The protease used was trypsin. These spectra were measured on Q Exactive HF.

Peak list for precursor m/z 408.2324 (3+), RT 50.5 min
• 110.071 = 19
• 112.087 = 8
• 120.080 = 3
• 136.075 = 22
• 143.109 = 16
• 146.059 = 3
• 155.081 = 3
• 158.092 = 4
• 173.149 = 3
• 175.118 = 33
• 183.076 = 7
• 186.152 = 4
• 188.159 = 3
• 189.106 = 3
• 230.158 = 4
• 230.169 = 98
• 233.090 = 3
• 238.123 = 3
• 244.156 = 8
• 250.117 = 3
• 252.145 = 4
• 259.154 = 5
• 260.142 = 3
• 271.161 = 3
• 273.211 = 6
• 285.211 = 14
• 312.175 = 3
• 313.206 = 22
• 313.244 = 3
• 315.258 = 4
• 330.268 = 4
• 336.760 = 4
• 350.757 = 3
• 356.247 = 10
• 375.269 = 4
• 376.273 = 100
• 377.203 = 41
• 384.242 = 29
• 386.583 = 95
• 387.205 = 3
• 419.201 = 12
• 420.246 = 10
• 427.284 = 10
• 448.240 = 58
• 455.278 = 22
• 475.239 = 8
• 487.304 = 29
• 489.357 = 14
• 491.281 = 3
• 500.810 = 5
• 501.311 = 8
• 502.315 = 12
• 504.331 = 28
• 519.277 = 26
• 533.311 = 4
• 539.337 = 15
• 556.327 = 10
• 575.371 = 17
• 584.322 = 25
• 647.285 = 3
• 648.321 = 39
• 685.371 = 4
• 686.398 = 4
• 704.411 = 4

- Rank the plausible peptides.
  * (+229.16)-M(+15.99)AAEAQK(+229.16), firm, 99%

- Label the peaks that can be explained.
  230.169 (whole tag), 244.156 (y2-NH3++), 259.154 (y5+++), 376.273 (y1), 377.203 (b1), 384.242 (b2-CH4SO), 420.246 (a2), 448.240 (b2), 455.278 (b3-CH4SO), 487.304 (y2-NH3), 491.281 (a3), 504.331 (y2), 519.277 (b3), 575.371 (y3), 584.322 (b4-CH4SO), 648.321 (b4), 686.398 (y4-H2O), 704.411 (y4)